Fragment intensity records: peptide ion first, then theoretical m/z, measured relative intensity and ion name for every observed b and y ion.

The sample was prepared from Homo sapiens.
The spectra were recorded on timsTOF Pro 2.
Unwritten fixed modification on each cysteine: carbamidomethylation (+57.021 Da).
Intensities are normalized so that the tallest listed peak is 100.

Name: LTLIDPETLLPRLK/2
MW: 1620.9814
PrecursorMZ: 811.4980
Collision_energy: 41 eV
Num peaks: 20
215.1390 28 b2
328.2231 8 b3
416.2980 17 y3
441.3072 13 b4
513.3508 48 y4
556.3341 100 b5
626.4348 38 y5
653.3868 9 b6
739.5189 35 y6
782.4294 15 b7
840.5665 15 y7
883.4771 10 b8
969.6091 24 y8
996.5612 12 b9
1066.6619 95 y9
1109.6453 15 b10
1181.6888 63 y10
1294.7729 17 y11
1362.7991 4 b12
1407.8569 8 y12

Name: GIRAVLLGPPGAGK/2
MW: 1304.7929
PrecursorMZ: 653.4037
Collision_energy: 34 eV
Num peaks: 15
275.1714 20 y3
332.1928 32 y4
429.2456 26 y5
497.3195 38 b5
526.2984 14 y6
583.3198 41 y7
610.4035 16 b6
723.4875 28 b7
780.5090 100 b8
809.4880 18 y9
877.5618 20 b9
908.5564 13 y10
1031.6360 18 b11
1102.6731 15 b12
1159.6946 12 b13

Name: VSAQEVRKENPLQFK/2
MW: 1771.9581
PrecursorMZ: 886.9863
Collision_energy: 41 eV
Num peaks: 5
422.2398 70 y3
614.3144 100 b6
632.3766 64 y5
746.4196 55 y6
1141.5961 27 b10

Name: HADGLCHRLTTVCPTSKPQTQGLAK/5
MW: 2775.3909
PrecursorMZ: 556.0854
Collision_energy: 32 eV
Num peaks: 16
388.2554 33 y4
516.3140 16 y5
529.3036 34 y10++
530.7589 51 b9++
579.8275 48 y11++
581.2827 57 b10++
617.3617 24 y6
628.3539 100 y12++
631.8066 68 b11++
681.3408 66 b12++
708.3692 52 y13++
842.4730 33 y8
970.5680 49 y9
1057.6000 30 y10
1060.5105 5 b9
1158.6477 27 y11

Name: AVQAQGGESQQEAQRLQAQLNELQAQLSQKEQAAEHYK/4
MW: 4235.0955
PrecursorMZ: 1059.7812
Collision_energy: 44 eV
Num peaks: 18
299.1714 44 b3
370.2085 86 b4
498.2671 100 b5
555.2885 43 b6
612.3100 55 b7
741.3526 32 b8
784.8742 85 b15++
905.4456 59 b17++
975.4531 27 y8
1004.9934 47 b19++
1061.5354 82 b20++
1084.5018 44 b11
1114.5690 18 y19++
1178.5983 54 y20++
1213.5443 6 b12
1214.1168 58 y21++
1278.1461 58 y22++
1318.6385 21 y11

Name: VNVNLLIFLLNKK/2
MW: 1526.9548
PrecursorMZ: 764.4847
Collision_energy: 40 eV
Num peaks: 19
214.1186 64 b2
275.2078 79 y2
313.1870 57 b3
389.2507 45 y3
427.2299 53 b4
502.3347 38 y4
540.3140 100 b5
615.4188 99 y5
653.3981 49 b6
762.4872 67 y6
766.4822 60 b7
875.5713 94 y7
913.5505 21 b8
988.6553 38 y8
1026.6346 43 b9
1101.7394 35 y9
1215.7823 45 y10
1314.8508 50 y11
1428.8937 26 y12

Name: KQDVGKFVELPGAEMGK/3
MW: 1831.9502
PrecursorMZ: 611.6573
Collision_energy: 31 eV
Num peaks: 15
345.1680 86 y7++
372.1878 55 b3
451.7584 73 b8++
464.2173 63 y4
471.2562 39 b4
516.2797 89 b9++
535.2545 29 y5
572.8217 84 b10++
656.3726 100 b6
685.3774 59 b13++
689.3287 99 y7
852.9349 77 y16++
902.5094 46 b8
1030.5238 56 y10
1144.6361 32 b10

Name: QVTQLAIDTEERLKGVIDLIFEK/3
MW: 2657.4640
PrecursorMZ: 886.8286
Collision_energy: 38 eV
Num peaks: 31
276.1554 54 y2
329.1819 54 b3
423.2238 57 y3
457.2405 53 b4
536.3079 44 y4
570.3246 31 b5
581.3475 100 y10++
641.3617 59 b6
649.3920 42 y5
749.3990 42 b13++
754.4457 31 b7
764.4189 22 y6
780.4614 81 y13++
813.4465 45 b14++
869.4727 39 b8
877.5029 28 y7
891.4915 63 b16++
895.5065 75 y15++
948.0334 58 b17++
953.0200 5 y16++
1005.5469 55 b18++
1009.5621 23 y17++
1033.5928 30 y9
1045.0806 53 y18++
1101.6227 66 y19++
1161.6877 28 y10
1165.6520 50 y20++
1216.1758 52 y21++
1256.6865 38 b22++
1265.7100 27 y22++
1384.7067 21 b12

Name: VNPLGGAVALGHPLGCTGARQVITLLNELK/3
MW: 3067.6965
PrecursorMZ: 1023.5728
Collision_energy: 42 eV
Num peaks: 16
311.1714 100 b3
424.2554 41 b4
503.2824 94 y4
609.3355 81 b7
663.9088 60 y11++
708.4039 18 b8
779.4410 55 b9
886.9880 72 y16++
892.5251 21 b10
992.0564 73 y18++
1089.0966 68 y20++
1181.1572 79 y22++
1230.6914 39 y23++
1266.2100 62 y24++
1323.2314 27 y26++
1428.2998 44 y28++

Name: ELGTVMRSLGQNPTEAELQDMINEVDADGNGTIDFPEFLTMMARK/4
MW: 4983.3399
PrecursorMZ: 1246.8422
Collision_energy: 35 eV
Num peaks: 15
612.3174 71 y10++
743.3651 75 y12++
935.9631 19 y16++
1021.9874 71 y18++
1028.0125 73 b19++
1085.5259 62 b20++
1164.5536 60 y21++
1172.6093 45 b11
1207.5881 100 b22++
1229.0748 99 y22++
1286.6521 97 b12
1329.1309 82 b24++
1342.6384 40 y24++
1465.6721 54 y26++
1529.7014 9 y27++

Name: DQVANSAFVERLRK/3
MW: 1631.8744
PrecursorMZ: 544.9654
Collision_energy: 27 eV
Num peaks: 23
244.0928 17 b2
286.7032 1 y4++
303.2139 1 y2
343.1612 10 b3
351.2245 2 y5++
400.7587 2 y6++
414.1983 2 b4
416.2980 1 y3
474.2929 3 y7++
509.8115 5 y8++
528.2413 1 b5
553.3275 13 y9++
572.3991 2 y4
610.3489 31 y10++
615.2733 1 b6
645.8675 71 y11++
686.3104 1 b7
695.4017 100 y12++
701.4417 1 y5
743.8917 1 b13++
759.4310 1 y13++
800.5101 1 y6
947.5785 1 y7

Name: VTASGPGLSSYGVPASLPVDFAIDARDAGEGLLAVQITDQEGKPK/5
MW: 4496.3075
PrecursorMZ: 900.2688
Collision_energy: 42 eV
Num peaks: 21
343.6952 26 y6++
372.2605 30 y3
451.7325 52 y8++
513.2667 41 b6
558.3246 4 y5
621.8381 36 y11++
657.3566 41 y12++
683.3723 9 b8
686.3832 28 y6
857.4363 100 b10
902.4578 36 y8
1015.5419 22 y9
1063.0660 69 y20++
1077.5211 38 b12
1143.6005 19 y10
1176.5895 24 b13
1242.6688 28 y11
1248.1587 29 y24++
1313.7059 35 y12
1321.6929 8 y25++
1431.7114 22 b16